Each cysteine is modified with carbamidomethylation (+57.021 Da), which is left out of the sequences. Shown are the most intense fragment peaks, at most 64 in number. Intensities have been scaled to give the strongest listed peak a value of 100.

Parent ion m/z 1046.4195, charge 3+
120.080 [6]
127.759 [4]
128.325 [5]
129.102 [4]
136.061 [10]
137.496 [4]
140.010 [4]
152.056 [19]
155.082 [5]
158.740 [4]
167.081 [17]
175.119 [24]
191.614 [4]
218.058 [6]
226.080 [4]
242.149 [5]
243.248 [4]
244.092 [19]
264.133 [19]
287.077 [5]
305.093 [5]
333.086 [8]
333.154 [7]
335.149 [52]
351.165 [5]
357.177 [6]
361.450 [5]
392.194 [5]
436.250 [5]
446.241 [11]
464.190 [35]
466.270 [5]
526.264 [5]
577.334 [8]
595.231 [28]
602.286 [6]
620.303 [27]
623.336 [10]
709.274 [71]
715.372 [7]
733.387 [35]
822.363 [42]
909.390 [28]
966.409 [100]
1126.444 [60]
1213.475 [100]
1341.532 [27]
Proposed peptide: SSS[Phospho]PPSLLDQLQMGCDGASCGSLNMECR
How sure: tentative, 50%
Close rivals: SSSPPS[Phospho]LLDQLQMGCDGASCGSLNMECR, speculative, 15%; SS[Phospho]SPPSLLDQLQMGCDGASCGSLNMECR, speculative, 15%; S[Phospho]SSPPSLLDQLQMGCDGASCGSLNMECR, speculative, 10%
Measured neutral mass: 3136.237 Da
Peak labels (top candidate): y1 175.119; y2 335.149; y3 464.190; y4 595.231; y5 709.274; y6 822.363; y7 909.390; y8 966.409; y9 1126.444; y10 1213.475; y12 1341.532; b3-98 244.092; int(GC) 218.058; int(QL) 242.149; int(SCG) 305.093; int(GCD) 333.086; int(LDQ) 357.177; int(PPSLLD) 623.336

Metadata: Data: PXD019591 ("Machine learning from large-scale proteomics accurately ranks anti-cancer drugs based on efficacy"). The sample derives from Homo sapiens. Urea lysis, trypsin digestion, Oasis HLB desalting, TiO2 phosphopeptide enrichment; LC-MS/MS on Dionex UltiMate 3000 with Q Exactive Plus, 60 min gradient, data-dependent HCD acquisition. The digestion used trypsin. Data acquired on Q Exactive Plus.